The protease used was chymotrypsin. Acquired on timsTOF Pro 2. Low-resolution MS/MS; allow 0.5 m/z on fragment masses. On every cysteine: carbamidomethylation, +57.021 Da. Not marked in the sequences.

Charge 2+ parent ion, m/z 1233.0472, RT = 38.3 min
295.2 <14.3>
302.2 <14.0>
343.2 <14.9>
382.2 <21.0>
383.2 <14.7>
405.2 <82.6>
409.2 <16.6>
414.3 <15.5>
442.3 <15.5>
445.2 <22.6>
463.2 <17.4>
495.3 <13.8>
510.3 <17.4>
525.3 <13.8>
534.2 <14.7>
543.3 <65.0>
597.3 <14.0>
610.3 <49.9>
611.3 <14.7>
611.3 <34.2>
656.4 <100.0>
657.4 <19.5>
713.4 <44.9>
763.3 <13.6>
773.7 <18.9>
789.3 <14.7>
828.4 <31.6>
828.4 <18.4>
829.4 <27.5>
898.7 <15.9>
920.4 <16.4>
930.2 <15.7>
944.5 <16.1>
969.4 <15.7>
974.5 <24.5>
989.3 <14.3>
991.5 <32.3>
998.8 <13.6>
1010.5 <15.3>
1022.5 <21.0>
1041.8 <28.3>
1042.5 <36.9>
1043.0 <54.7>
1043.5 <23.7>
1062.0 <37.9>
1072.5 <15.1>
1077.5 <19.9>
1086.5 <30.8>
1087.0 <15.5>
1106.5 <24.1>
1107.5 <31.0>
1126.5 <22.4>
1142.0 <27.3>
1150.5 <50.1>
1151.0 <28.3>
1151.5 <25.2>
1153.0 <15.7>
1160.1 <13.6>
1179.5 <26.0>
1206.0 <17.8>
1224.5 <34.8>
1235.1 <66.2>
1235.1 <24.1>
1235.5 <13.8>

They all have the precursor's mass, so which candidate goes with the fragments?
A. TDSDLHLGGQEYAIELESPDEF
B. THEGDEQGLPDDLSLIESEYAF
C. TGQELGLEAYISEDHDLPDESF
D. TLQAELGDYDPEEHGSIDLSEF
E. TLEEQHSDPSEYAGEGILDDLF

It is D, TLQAELGDYDPEEHGSIDLSEF. b and y ions matched in the spectrum: 4 for A, 3 for B, 6 for C, 17 for D and 3 for E.

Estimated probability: 99%
Fragment matches: 295.2 = y2, 343.2 = b3, 382.2 = y3, 414.3 = b4, 495.3 = y4, 525.3 = b5-H2O, 543.3 = b5, 610.3 = y5, 611.3 = y5 isotope, 656.4 = b6, 657.4 = b6 isotope, 713.4 = b7, 828.4 = b8, 974.5 = b9-NH3, 991.5 = b9, 1042.5 = b19++, 1062.0 = y19++, 1106.5 = b10, 1150.5 = b21++, 1224.5 = precursor-H2O++